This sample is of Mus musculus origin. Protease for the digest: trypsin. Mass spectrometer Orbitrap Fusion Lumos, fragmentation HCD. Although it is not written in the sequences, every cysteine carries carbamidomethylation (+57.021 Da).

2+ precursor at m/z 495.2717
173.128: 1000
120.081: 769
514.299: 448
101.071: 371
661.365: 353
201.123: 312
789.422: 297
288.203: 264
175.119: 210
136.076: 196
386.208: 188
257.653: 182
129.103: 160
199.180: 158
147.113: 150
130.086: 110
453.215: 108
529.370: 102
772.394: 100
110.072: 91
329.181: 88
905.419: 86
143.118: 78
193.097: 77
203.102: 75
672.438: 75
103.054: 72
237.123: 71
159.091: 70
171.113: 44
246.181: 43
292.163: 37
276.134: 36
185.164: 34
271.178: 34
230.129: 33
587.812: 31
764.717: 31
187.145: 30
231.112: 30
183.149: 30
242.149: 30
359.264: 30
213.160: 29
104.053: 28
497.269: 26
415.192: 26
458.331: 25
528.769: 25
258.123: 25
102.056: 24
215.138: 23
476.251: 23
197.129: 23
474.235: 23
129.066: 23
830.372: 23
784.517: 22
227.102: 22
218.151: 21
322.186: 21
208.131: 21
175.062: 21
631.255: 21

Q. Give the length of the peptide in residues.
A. Residue count: 8.

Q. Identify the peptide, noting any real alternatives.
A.
1) SLQFPELR - fairly confident, 95%

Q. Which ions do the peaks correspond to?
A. y1 +R = 175.119, y2 +L = 288.203, y4 +PE = 514.299, y4++ = 257.653, y5 +F = 661.365, y6 +Q = 789.422, b2 +SL = 201.123, b3 +Q = 329.181, b4 +F = 476.251, y2-NH3 = 271.178, y4-NH3 = 497.269, y5-H2O++ = 322.186, y6-NH3 = 772.394, y6-H2O++ = 386.208, a2 = 173.128, PE internal = 227.102, LQ internal = 242.149, QF internal = 276.134, immonium Q = 101.071, immonium E = 102.056, immonium F = 120.081

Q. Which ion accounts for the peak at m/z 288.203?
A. m/z 288.203 is assigned as y2, that is, the last 2 residues (LR), charge 1+.